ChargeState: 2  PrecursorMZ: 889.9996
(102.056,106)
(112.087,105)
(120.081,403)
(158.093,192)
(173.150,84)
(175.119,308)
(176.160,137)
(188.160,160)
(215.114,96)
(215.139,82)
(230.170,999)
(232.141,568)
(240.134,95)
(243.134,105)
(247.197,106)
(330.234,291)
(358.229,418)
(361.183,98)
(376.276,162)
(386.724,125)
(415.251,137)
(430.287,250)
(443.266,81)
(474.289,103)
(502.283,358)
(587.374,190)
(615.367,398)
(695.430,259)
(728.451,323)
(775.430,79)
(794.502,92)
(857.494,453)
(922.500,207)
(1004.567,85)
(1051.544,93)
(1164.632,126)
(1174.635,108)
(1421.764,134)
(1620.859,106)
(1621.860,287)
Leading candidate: [+229.1629]-QGSLIEFSTILEGR, 0.99
Intensity explained: 77% | Protein match: Wolframin (Wfs1, P56695) | Protein's organism: Mus musculus | Order not fixed by the main ion series: S8-L11
Annotation: 230.170 intact tag; 232.141 y2; 857.494 b6; 358.229 b1; 120.081 imm F; 615.367 b4; 502.283 b3; 728.451 b5; 175.119 y1; 330.234 a1; 922.500 y8; 158.093 y1-NH3; 587.374 a4; 415.251 b2; 1421.764 y13; 1164.632 y10; 1174.635 b9-H2O; 102.056 imm E; 243.134 internal IE; 112.087 imm R-NH3; 474.289 a3; 361.183 y3; 215.114 y2-NH3; 1051.544 y9; 1004.567 b7; 215.139 internal TI; 775.430 y7

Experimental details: In terms of species, the sample is from Mus musculus. Recorded for this sample: material: skeletal muscle. Digested with trypsin. The peptides were measured on Q Exactive HF.